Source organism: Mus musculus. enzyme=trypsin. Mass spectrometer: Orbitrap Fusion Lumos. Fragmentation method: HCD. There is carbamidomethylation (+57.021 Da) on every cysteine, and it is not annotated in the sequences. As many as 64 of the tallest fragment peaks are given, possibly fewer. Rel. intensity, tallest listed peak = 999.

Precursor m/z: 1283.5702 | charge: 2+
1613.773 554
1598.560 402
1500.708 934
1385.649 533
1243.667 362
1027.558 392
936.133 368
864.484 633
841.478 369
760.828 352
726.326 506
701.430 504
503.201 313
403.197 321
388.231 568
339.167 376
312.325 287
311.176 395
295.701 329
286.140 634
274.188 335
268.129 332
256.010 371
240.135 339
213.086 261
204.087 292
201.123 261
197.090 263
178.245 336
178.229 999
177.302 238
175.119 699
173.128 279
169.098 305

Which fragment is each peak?
175.119,y(1)
274.188,y(2)
388.231,y(3)
701.430,y(6)
864.484,y(7)
1027.558,y(8)
1385.649,y(11)
1500.708,y(12)
1613.773,y(13)
286.140,b(3)
197.090,b(2)-H2O
268.129,b(3)-H2O
726.326,b(7)-H3PO4
173.128,internal-SL-CO
201.123,internal-SL

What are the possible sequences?
(+42.01)-ATALS(+79.97)EEELDNEDYYSLLNVR [98%]

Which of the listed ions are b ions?
b3.

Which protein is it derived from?
DnaJ homolog subfamily C member 11 (Dnajc11, Q5U458), residues 2 to 22.

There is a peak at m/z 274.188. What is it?
At m/z 274.188 the ion is y(2), which denotes the last 2 residues (VR), charge 1+.